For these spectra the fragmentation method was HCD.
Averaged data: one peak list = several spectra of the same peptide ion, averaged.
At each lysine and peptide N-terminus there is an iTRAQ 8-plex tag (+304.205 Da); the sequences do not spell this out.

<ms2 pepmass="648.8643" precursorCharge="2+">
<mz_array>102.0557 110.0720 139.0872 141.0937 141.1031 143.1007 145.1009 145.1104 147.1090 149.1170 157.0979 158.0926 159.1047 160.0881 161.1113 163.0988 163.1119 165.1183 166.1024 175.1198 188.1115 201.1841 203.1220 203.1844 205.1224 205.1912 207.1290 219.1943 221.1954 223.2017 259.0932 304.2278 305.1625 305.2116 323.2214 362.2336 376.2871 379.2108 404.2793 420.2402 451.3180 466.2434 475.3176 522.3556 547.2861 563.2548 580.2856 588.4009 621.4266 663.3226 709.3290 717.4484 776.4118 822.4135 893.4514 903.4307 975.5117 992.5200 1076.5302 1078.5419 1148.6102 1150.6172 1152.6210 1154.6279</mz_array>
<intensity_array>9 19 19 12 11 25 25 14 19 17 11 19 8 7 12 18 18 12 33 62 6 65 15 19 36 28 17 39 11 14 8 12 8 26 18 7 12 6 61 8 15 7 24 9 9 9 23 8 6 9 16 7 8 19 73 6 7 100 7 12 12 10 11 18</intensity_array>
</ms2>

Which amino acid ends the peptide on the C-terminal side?
R (arginine).

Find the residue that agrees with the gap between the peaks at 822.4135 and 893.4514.
Gap: 71.0379 | Match: alanine (A) | Residue mass: 71.0371

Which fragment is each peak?
175.1198 [y1]; 379.2108 [y3]; 466.2434 [y4]; 580.2856 [y5]; 709.3290 [y6]; 822.4135 [y7]; 893.4514 [y8]; 404.2793 [b1]; 475.3176 [b2]; 588.4009 [b3]; 717.4484 [b4]; 158.0926 [y1-NH3]; 305.1625 [y2-NH3]; 563.2548 [y5-NH3]; 376.2871 [a1]; 102.0557 [Imm-E]; 305.2116 [tag ion]

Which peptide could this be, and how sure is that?
VALENSGFR 0.99

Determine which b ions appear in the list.
b1, b2, b3 and b4.

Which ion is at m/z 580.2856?
Assignment for m/z 580.2856: y5, i.e. the last 5 residues (NSGFR), charge 1+.